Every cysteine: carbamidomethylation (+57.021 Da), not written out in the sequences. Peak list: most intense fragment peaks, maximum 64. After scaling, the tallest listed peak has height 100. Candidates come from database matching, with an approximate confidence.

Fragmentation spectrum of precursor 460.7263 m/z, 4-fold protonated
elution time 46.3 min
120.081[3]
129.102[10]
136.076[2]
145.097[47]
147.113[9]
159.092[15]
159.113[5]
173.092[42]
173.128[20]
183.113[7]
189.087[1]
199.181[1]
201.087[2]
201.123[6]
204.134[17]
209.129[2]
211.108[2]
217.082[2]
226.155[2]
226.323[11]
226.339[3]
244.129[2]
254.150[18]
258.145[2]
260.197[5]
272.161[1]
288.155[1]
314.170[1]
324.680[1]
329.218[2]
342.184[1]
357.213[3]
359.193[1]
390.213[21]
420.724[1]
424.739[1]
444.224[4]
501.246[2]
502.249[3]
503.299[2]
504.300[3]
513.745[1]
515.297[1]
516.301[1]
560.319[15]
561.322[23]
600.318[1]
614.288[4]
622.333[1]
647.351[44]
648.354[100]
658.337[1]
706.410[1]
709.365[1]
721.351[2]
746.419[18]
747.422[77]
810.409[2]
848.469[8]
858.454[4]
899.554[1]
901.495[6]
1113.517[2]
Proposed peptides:
* NLRDDISSETSGDFRK [very likely, 90%]
Formula: C75H122N24O30 | Calculated monoisotopic mass: 1838.8759 Da | Precursor error: +0.1 ppm | Matched intensity: 6% | From protein: Annexin A3 (Anxa3, P14669) | Location: 140-155 | Protein's organism: Rattus norvegicus | Observed mass: 1838.876 Da | Residues the ladder does not order: N1-D5, S8-E9, G12-R15
Ion assignments: 147.113 -> y1 | 622.333 -> y5 | 709.365 -> y6 | 810.409 -> y7 | 513.745 -> y9^2 | 1113.517 -> y10 | 614.288 -> b5 | 129.102 -> y1-H2O | 211.108 -> b2-NH3 | 120.081 -> F immonium
Apparently also in the isolation window: ATVSGLWGK [z=2] - 173.092 -> b2 | 204.134 -> y2 | 272.161 -> b3 | 359.193 -> b4 | 390.213 -> y3 | 503.299 -> y4 | 560.319 -> y5 | 647.351 -> y6 | 746.419 -> y7

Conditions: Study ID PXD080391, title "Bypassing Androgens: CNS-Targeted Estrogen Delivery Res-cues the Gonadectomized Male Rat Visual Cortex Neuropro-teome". The biological source of the sample is Rattus norvegicus. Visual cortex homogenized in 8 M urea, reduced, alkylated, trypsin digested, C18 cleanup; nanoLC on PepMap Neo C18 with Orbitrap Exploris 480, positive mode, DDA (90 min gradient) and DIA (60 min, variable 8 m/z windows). Sample details: strain: Brown Norway; material: visual cortex; treatment: orchiectomy. Cleavage enzyme: trypsin. The mass spectrometer was Orbitrap Exploris 480.